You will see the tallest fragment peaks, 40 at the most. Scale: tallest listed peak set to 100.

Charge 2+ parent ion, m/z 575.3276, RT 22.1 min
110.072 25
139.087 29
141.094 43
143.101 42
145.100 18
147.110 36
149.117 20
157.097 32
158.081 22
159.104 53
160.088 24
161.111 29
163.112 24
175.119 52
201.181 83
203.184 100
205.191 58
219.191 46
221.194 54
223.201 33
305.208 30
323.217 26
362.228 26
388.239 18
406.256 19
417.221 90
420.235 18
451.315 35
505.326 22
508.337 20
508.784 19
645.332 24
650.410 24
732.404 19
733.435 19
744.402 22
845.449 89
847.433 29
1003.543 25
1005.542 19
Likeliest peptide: [+304.2054]-LSLDQNR
Confidence: uncertain, 40%
Other candidates: none of these - uncertain, 60%
Measured neutral mass: 1148.641 Da
Matched peaks: {"y1": 175.119, "y3": 417.221, "b2": 505.326, "y5": 645.332, "b4": 733.435}

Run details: Sample organism: Sus scrofa domesticus. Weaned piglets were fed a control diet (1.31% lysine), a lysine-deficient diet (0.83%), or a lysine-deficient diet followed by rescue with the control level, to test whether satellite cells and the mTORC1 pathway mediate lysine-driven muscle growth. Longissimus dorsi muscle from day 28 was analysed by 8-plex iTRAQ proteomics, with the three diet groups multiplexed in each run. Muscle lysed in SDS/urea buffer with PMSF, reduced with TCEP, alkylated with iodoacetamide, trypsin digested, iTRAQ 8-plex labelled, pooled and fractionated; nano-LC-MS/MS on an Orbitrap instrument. Conditions of this sample: run type: fraction series; strain: Duroc x Landrace x Large White crossbred; material: longissimus dorsi skeletal muscle; multiplexed diets: control (1.31% lysine), lysine deficiency (0.83% lysine), lysine rescue, pooled reference; fraction: 10. The sample was digested using trypsin. The instrument in this experiment was Orbitrap Fusion; ions were fragmented by HCD.